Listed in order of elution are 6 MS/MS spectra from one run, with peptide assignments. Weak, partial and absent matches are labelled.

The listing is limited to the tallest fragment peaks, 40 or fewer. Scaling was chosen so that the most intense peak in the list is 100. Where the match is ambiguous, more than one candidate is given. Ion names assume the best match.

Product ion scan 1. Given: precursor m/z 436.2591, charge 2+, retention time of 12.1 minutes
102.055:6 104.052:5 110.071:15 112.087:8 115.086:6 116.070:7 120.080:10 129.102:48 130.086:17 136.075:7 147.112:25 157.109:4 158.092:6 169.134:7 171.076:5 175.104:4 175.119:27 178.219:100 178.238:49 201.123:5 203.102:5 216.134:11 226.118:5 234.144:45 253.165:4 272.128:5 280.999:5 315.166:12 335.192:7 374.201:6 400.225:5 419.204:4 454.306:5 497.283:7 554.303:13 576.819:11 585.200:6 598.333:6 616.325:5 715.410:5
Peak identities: no assignments
Top candidate: unassigned
Precursor neutral mass: 870.504 Da

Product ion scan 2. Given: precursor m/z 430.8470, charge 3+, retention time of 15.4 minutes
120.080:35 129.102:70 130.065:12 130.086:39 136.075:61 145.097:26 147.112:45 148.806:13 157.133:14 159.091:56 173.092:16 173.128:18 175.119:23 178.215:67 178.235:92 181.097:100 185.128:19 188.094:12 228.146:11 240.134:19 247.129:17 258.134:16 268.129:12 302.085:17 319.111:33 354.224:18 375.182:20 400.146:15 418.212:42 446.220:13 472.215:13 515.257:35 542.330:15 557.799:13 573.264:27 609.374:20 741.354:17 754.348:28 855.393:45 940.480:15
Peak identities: no assignments
Top candidate: no peptide assigned
Precursor neutral mass: 1289.519 Da

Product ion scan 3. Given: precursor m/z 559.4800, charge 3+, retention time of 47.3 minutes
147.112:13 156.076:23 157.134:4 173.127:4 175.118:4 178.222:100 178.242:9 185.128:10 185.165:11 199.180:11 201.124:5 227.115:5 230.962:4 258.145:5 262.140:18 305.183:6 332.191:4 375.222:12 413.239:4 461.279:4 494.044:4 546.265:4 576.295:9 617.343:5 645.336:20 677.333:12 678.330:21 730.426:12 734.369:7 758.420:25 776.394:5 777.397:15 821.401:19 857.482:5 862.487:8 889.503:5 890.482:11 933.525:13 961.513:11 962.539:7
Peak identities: no assignments
Top candidate: unassigned
Precursor neutral mass: 1675.418 Da

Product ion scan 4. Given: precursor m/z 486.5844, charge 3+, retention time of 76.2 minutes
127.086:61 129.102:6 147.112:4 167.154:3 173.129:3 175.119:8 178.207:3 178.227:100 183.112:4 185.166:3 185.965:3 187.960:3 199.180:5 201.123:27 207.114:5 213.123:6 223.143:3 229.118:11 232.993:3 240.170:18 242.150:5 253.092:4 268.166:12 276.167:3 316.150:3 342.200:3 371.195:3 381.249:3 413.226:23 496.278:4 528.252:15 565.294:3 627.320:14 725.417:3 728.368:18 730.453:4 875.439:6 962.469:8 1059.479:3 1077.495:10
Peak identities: no assignments
Top candidate: no reliable match
Precursor neutral mass: 1456.731 Da

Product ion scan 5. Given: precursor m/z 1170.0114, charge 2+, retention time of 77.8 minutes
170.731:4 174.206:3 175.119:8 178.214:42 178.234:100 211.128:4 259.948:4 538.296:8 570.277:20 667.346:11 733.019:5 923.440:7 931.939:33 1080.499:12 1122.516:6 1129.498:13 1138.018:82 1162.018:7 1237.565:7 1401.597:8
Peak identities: no assignments
Top candidate: not identified
Precursor neutral mass: 2338.008 Da

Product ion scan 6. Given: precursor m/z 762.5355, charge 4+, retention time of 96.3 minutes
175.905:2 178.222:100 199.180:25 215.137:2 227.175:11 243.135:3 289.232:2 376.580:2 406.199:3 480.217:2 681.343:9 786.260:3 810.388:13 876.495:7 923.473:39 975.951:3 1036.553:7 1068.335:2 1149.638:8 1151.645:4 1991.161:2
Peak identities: no assignments
Top candidate: unassigned
Precursor neutral mass: 3046.113 Da

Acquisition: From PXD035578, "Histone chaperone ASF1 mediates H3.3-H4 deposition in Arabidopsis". In terms of species, the sample is from Arabidopsis thaliana. The study asks whether the Arabidopsis histone chaperone ASF1 works with the HIRA (H3.3) or CAF-1 (H3.1) deposition pathway. Immunoprecipitation-mass spectrometry of tagged ASF1A and ASF1B from inflorescences identified interacting proteins, alongside genetic, chromatin and transcriptomic analyses of asf1 mutants. Co-immunoprecipitation of epitope-tagged ASF1 from young inflorescences; urea digestion with Lys-C and trypsin; C18 desalting; 140 min nano-LC gradient on an in-house ReproSil C18 column; Orbitrap Fusion/Lumos MS/MS. Recorded for this sample: strain: Col-0; method: IP-MS, 140 min gradient, Orbitrap. Digested with trypsin. Fragmentation used: HCD.